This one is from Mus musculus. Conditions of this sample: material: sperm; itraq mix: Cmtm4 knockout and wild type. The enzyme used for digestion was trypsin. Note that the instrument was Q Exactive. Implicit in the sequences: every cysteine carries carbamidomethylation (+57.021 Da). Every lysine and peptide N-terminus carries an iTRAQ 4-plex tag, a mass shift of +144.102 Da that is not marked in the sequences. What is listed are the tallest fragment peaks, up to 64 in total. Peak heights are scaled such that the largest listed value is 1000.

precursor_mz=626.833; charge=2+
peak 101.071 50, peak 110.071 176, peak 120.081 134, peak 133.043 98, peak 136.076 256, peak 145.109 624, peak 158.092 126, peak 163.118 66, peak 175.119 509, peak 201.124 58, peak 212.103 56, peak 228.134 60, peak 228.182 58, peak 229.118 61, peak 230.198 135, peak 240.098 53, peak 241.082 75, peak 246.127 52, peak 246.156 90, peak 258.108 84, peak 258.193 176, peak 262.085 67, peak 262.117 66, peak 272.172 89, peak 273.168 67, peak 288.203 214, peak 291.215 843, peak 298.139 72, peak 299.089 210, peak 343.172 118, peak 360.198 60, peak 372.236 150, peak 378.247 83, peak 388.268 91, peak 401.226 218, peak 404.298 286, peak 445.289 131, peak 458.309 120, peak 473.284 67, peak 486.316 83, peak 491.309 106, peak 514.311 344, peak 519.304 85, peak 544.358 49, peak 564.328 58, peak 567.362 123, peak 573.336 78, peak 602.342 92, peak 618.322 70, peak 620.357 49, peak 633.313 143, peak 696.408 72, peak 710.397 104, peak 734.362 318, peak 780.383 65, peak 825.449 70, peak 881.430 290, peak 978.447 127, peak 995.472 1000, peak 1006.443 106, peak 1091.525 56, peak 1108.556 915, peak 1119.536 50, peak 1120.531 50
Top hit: INFTCINAR (confidence 0.99)
Mods: only the fixed ones; Elemental formula: C51[13C]3H89N16[15N]O15S; Monoisotopic mass: 1251.6516 Da; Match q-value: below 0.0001; Protein: Putative aspartate aminotransferase, cytoplasmic 2 (Got1l1, Q7TSV6); Position in protein: 378-386; Measured neutral mass: 1251.651 Da; Stretches of unproven order: none
Ions assigned:
F immonium 120.081
C(cam) immonium 133.043
intact tag 145.109
y1-NH3 158.092
y1 175.119
a1 230.198
y2 246.156
b1 258.193
y3-NH3 343.172
y3 360.198
b2 372.236
y4 473.284
a3 491.309
b3 519.304
b4-H2O 602.342
prec-NH3²⁺ 618.322
b4 620.357
y5 633.313
y6 734.362
b5 780.383
y7 881.430
y8-NH3 978.447
y8 995.472